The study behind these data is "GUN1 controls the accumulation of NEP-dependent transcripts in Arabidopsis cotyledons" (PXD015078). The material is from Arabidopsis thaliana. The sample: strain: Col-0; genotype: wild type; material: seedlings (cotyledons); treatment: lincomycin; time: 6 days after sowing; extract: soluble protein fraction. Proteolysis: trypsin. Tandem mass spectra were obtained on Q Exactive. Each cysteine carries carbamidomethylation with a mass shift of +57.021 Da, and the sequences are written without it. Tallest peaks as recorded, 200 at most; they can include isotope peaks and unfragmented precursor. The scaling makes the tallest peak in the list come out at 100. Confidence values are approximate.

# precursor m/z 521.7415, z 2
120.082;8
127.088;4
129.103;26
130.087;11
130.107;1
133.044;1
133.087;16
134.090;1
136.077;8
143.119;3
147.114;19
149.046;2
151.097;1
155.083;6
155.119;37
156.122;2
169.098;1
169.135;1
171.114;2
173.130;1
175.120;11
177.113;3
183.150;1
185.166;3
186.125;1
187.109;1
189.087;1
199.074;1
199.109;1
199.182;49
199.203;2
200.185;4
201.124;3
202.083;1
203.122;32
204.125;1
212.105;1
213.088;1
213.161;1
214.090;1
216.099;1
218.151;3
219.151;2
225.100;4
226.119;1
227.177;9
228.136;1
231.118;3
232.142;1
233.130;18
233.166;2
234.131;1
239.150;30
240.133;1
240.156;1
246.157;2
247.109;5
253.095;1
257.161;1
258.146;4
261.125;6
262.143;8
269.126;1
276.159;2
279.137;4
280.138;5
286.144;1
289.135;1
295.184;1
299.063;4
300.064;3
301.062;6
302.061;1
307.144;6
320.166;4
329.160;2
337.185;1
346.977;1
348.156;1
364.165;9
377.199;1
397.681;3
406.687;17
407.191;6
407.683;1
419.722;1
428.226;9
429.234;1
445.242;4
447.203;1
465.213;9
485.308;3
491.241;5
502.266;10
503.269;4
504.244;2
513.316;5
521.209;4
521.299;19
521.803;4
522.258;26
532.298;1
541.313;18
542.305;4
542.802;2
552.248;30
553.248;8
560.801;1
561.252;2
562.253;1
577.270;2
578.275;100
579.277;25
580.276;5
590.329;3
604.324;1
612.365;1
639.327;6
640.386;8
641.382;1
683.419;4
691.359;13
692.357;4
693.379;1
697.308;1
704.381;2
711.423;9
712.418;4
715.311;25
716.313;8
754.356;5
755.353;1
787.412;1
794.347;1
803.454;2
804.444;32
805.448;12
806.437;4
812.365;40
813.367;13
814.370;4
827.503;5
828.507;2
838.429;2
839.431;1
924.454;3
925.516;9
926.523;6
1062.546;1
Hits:
* VMPYSTGCK (near certain)
Modified residues: only the fixed ones
Formula: C44H71N11O14S2
Share of listed intensity explained: 42%
Cleavages seen: 7 of 8
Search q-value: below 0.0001
Order taken from the database: V1-M2
Ion assignments: y1-H2O (129.103), y1-NH3 (130.087), y1-H2O iso1 (130.107), C(cam) immonium (133.044), Y immonium (136.077), y1 (147.114), a2 (203.122), a2 iso1 (204.125), b2 (231.118), y2-H2O (289.135), y2 (307.144), int(PYS) (348.156), y3 (364.165), y7-H2O^2+ (397.681), y7^2+ (406.687), y7^2+ iso1 (407.191), y4-H2O (447.203), y4 (465.213), b4 (491.241), y5 (552.248), y5 iso1 (553.248), b5 (578.275), b5 iso1 (579.277), b5 iso2 (580.276), y6-H2O (697.308), y6 (715.311), y6 iso1 (716.313), y7-H2O (794.347), y7 (812.365), y7 iso1 (813.367), y7 iso2 (814.370)